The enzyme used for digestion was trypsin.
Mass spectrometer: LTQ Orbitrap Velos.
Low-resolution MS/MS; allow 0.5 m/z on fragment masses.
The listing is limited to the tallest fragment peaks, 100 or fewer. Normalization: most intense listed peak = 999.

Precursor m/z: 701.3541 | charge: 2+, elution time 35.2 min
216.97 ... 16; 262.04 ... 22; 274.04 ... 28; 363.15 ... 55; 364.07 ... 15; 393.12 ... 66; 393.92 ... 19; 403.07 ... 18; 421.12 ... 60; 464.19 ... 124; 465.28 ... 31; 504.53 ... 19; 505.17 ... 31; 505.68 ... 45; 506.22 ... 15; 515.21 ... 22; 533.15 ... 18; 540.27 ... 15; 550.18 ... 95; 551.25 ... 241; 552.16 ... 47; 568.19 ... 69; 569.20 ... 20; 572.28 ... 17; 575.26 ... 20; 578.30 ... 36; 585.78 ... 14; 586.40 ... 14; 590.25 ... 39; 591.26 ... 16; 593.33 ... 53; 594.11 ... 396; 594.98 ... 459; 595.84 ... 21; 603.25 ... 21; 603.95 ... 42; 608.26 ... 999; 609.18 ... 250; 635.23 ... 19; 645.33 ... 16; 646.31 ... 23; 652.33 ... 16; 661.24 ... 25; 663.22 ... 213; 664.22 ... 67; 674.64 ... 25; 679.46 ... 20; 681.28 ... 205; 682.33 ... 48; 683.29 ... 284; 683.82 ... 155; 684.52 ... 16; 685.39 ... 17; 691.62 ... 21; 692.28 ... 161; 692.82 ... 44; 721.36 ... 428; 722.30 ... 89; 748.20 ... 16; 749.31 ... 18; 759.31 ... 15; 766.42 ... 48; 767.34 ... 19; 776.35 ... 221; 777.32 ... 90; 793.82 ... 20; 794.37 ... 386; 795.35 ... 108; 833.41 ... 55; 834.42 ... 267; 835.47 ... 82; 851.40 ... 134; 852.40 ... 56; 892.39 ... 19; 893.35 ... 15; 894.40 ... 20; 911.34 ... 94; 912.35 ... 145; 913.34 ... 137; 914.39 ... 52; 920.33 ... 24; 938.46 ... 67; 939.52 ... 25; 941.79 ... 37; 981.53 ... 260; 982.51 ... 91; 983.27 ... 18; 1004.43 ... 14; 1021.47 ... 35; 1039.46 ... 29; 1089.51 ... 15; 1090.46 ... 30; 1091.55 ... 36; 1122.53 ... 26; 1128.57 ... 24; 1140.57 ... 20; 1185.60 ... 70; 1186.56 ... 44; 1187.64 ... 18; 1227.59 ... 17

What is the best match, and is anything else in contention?
SEGFFLIGSTTSR [firm, 99%]

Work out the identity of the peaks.
262.04 = y2 | 274.04 = b3 | 363.15 = y3 | 364.07 = y3 M+1 | 393.12 = a4 | 421.12 = b4 | 464.19 = y4 | 465.28 = y4 M+1 | 550.18 = b5-H2O | 551.25 = y5 | 552.16 = y5 M+1 | 568.19 = b5 | 569.20 = b5 M+1 | 590.25 = y6-H2O | 593.33 = y11(2+) | 608.26 = y6 | 609.18 = y6 M+1 | 663.22 = b6-H2O | 664.22 = b6-H2O M+1 | 681.28 = b6 | 682.33 = b6 M+1 | 692.28 = parent-H2O(2+) | 721.36 = y7 | 722.30 = y7 M+1 | 766.42 = a7 | 776.35 = b7-H2O | 777.32 = b7-H2O M+1 | 794.37 = b7 | 795.35 = b7 M+1 | 833.41 = b8-H2O | 834.42 = y8 | 835.47 = y8 M+1 | 851.40 = b8 | 852.40 = b8 M+1 | 920.33 = b9-H2O | 938.46 = b9 | 939.52 = b9 M+1 | 981.53 = y9 | 982.51 = y9 M+1 | 1021.47 = b10-H2O | 1039.46 = b10 | 1122.53 = b11-H2O | 1128.57 = y10 | 1140.57 = b11 | 1185.60 = y11 | 1186.56 = y11 M+1 | 1227.59 = b12

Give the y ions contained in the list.
y2, y3, y4, y5, y6, y7, y8, y9, y10 and y11.

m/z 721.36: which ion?
m/z 721.36 = y7; the last 7 residues (IGSTTSR), charge 1+.